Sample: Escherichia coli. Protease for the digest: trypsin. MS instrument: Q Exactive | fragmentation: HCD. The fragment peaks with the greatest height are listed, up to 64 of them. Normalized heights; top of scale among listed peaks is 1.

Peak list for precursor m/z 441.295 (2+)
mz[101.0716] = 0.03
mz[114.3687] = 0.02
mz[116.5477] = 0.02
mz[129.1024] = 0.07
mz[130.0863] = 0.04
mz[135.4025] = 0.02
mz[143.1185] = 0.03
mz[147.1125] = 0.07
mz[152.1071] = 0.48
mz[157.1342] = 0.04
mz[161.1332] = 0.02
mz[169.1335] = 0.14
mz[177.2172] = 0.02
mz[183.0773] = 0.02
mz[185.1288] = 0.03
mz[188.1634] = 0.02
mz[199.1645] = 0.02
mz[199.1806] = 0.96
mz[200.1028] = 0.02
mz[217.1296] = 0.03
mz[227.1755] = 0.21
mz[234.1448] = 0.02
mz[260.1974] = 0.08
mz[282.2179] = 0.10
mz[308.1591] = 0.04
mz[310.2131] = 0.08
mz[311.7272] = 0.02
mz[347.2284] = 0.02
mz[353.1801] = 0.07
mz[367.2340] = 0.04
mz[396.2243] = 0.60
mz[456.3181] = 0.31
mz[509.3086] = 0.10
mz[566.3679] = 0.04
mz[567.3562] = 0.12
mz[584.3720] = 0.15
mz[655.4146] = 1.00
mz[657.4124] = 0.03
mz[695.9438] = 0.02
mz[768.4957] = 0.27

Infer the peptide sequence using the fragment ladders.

The precursor sits at m/z 441.295 with charge 2+, so the neutral mass is 880.575 Da.

y-ion series, C-terminus onward, starting at 19.018 (water plus a proton):
y1 147.1125: +128.0947 = K
y2 260.1974: +113.0849 = L/I
y? 456.3181: +196.1207 = a gap (could be P + V, in either order)
y? 584.3720: +128.0539 = Q
y? 655.4146: +71.0426 = A
y? 768.4957: +113.0811 = L/I
Step from the final y ion to the whole peptide (MH+): 113.09 = L/I

Combined: LLAQ[gap 196.1207]LK. These steps give only the mass of each gap. Read L as L or I.

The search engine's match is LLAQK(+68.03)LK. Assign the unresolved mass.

196.1207 Da is K(+68.03), whose residues add up to 196.121.
Peptide mass: 880.575 Da (calculated).

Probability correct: 0.98
Marked peaks: 655.4146 [y5], 199.1806 [a2], 396.2243 [internal AQK(+68.03)], 456.3181 [y3], 768.4957 [y6], 227.1755 [b2], 584.3720 [y4], 567.3562 [y4-NH3], 282.2179 [internal K(+68.03)L-CO], 509.3086 [internal LAQK(+68.03)], 310.2131 [internal K(+68.03)L], 260.1974 [y2], 129.1024 [y1-H2O], 147.1125 [y1], 157.1342 [internal LA-CO], 566.3679 [y4-H2O], 130.0863 [y1-NH3], 185.1288 [internal LA], 101.0716 [immonium Q], 200.1028 [internal AQ]